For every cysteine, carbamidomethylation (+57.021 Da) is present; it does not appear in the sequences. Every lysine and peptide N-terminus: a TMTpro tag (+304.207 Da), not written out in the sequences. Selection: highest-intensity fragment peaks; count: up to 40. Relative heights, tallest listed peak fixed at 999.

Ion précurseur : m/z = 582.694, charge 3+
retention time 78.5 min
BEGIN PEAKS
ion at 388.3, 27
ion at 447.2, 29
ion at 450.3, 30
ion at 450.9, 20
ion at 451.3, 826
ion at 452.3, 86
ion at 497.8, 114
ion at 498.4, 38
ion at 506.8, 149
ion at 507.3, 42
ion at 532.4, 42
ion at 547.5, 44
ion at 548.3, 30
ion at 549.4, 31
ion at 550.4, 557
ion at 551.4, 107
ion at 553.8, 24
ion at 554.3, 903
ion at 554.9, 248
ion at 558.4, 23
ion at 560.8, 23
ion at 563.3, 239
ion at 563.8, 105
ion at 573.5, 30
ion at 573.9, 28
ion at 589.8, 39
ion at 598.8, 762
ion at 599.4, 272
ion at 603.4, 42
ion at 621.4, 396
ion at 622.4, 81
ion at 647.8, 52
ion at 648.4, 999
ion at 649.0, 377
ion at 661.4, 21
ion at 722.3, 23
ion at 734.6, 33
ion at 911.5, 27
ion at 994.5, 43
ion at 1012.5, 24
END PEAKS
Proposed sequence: SGVLSYTIAVK
Probability: 0.99
Elemental formula: C68[13C]14H138N14[15N]4O22
Monoisotopic mass: 1745.0584 Da
Share of listed intensity explained: 77%
Backbone bonds with an ion: 6 of 10
Protein: Peptidase M6-like domain-containing protein (KY5_8028c, A0A291QND1)
Position in protein: 555-565
Protein's organism: Streptomyces formicae
Order not shown by the fragments: S1-L4, S5-Y6
Peak assignments: b10++ (648.4) | b8-H2O++ (554.3) | y1 (451.3) | b9++ (598.8) | y2 (550.4) | y3 (621.4) | b8++ (563.3) | b7++ (506.8) | b7-H2O++ (497.8) | y2 iso1 (551.4) | y1 iso1 (452.3) | y3 iso1 (622.4) | y3-H2O (603.4) | y2-H2O (532.4) | y4 (734.6) | b6 (911.5) | b7 (1012.5) | b4 (661.4)

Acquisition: Source organism: Streptomyces formicae. Sample details: material: whole-cell biomass; medium: SFM agar; time: 5 days growth. Enzymatic digestion was performed using trypsin. Acquisition details: instrument Orbitrap Eclipse, fragmentation CID. Fragments were measured at unit resolution, so match them within 0.5 m/z.